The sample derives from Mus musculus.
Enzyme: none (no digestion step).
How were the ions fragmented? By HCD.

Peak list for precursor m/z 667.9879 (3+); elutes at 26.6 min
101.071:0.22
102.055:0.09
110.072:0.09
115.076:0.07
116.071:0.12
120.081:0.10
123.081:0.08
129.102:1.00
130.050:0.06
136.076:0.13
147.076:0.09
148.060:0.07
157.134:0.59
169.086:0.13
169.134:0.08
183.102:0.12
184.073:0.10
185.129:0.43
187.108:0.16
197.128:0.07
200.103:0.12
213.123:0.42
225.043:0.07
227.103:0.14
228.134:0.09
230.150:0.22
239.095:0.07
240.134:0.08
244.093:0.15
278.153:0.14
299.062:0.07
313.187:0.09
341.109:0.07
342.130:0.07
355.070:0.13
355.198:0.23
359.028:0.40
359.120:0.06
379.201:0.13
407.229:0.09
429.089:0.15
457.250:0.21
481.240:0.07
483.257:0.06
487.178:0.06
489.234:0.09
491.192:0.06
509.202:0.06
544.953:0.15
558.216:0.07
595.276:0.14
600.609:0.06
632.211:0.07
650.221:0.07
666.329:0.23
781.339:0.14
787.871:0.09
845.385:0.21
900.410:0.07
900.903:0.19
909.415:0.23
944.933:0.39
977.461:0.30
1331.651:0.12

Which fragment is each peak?
278.153 -> y2, 379.201 -> y3, 595.276 -> y5, 781.339 -> y7, 977.461 -> y9, 489.234 -> y9^2+, 1331.651 -> y12, 666.329 -> y12^2+, 787.871 -> y14^2+, 845.385 -> y15^2+, 909.415 -> y16^2+, 944.933 -> y17^2+, 185.129 -> b2, 313.187 -> b3, 900.410 -> y16-18^2+, 900.903 -> y16-17^2+, 157.134 -> a2, 341.109 -> DNE-18 internal, 355.198 -> PEK internal, 359.120 -> DNE internal, 487.178 -> QDNE internal, 101.071 -> Imm-Q, 102.055 -> Imm-E

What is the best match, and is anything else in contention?
#1 IAQDNEPEKPVADSETKM (prob. 99%)

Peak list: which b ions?
b2 and b3.

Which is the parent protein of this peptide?
Excitatory amino acid transporter 1 (Slc1a3, P56564), residues 526 to 543.

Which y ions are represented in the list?
y2, y3, y5, y7, y9, y12, y14, y15, y16 and y17.

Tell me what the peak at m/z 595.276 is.
It is y5 at m/z 595.276: the last 5 residues (SETKM), charge 1+.